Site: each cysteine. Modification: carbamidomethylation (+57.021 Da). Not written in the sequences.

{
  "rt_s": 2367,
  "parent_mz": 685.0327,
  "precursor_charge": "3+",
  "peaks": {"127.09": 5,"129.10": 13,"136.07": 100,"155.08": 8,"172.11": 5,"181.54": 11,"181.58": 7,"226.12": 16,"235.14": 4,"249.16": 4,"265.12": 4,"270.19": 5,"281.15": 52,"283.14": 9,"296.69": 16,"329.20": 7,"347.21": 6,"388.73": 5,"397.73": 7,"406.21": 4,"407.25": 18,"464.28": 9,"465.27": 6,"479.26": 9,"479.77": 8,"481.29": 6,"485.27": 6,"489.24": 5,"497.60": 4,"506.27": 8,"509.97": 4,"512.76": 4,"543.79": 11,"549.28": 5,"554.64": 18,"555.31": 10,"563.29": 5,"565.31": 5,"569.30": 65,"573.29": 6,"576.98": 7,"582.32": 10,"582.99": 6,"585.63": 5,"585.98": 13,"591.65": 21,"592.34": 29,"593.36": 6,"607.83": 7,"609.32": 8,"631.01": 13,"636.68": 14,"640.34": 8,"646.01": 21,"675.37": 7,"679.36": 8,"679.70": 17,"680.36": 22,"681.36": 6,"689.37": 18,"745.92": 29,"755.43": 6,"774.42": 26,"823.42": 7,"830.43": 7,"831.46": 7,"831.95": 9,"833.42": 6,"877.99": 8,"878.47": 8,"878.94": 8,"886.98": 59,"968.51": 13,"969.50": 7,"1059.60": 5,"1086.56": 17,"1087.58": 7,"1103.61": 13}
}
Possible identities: {"RLHGKTTYEKYLGPQYV": "very high, 99%"}
Modified residues: none
Formula: C95H145N25O26
Theoretical neutral mass: 2052.0793 Da
Precursor error: -1.5 ppm
Intensity explained: 50%
Protein match: Lactotransferrin (LTF, P02788)
Position in protein: 671-687
Organism: Homo sapiens
Order not shown by the fragments: R1-L2, P14-Q15
Assigned peaks: 127.09 b(2)-NH3²⁺, 136.07 Y immonium, 155.08 internal GP, 226.12 internal PQ, 265.12 internal TY, 270.19 b(2), 281.15 y(2), 283.14 internal GPQ, 296.69 b(5)²⁺, 347.21 b(6)²⁺, 388.73 b(7)-H2O²⁺, 397.73 b(7)²⁺, 407.25 b(3), 464.28 b(4), 479.26 b(8)²⁺, 489.24 y(4)-NH3, 543.79 b(9)²⁺, 563.29 y(5), 607.83 b(10)²⁺, 679.36 prec-NH3³⁺, 680.36 b(11)-H2O²⁺, 689.37 b(11)²⁺, 745.92 b(12)²⁺, 774.42 b(13)²⁺, 878.47 b(15)-NH3²⁺, 886.98 b(15)²⁺, 968.51 b(16)²⁺, 1086.56 b(9)

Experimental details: The analysed material came from Homo sapiens. Tear proteins reduced (DTT) and alkylated (IAA), passed through 10 kDa filter; filtrate peptides desalted on Strata-X SPE; nanoLC on Ultimate3000 with Orbitrap Eclipse, HCD-product-dependent ETD/EThcD; Byonic search. The peptides were not produced by a protease digestion step. Instrument: Orbitrap Eclipse; fragmentation: HCD.